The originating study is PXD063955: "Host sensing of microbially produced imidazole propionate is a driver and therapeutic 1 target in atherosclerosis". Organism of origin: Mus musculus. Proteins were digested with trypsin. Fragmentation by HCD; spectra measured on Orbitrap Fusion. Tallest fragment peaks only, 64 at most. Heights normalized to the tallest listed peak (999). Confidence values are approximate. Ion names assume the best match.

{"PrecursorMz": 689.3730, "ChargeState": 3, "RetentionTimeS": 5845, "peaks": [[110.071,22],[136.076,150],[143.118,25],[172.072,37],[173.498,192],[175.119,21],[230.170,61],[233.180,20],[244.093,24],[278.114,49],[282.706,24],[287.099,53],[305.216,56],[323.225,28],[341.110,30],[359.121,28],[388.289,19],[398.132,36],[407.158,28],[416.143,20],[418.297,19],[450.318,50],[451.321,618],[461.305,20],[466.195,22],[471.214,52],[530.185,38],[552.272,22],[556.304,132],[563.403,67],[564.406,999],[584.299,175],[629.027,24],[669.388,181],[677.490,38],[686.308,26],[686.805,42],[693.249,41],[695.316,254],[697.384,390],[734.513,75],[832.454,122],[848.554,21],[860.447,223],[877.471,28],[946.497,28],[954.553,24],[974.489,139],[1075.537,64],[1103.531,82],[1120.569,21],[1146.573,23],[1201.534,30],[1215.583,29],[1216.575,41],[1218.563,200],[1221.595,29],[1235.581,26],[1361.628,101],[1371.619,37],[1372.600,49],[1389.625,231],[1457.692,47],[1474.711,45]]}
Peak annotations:
136.076 immonium Y
172.072 internal-NG
244.093 internal-NE
278.114 internal-YN
282.706 y2^2
287.099 internal-DNG
305.216 cleaved tag
341.110 internal-NED-18
359.121 internal-NED
407.158 internal-YNE
416.143 internal-EDNG
451.321 y1
471.214 b4
552.272 b9^2
556.304 a5
564.406 y2
584.299 b5
669.388 a6
677.490 y3
686.308 b12-18^2
686.805 b12-17^2
695.316 b12^2
697.384 b6
734.513 y4
832.454 a7
848.554 y5
860.447 b7
946.497 y14-18^2
974.489 b8
1075.537 a9
1103.531 b9
1201.534 b10-17
1218.563 b10
1361.628 a12
1371.619 b12-18
1372.600 b12-17
1389.625 b12
Suggested sequence: RGPC[Carbamidomethyl]IIYNEDNGIIK[TMTpro]
Certainty: 0.99
Alternatives: none found
Theoretical neutral mass: 2065.0951 Da
Precursor error: +1.0 ppm
Bonds covered: 11 of 14
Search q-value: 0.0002
Protein match: Large ribosomal subunit protein uL4 (Rpl4, Q9D8E6)
Order taken from the database: R1-C4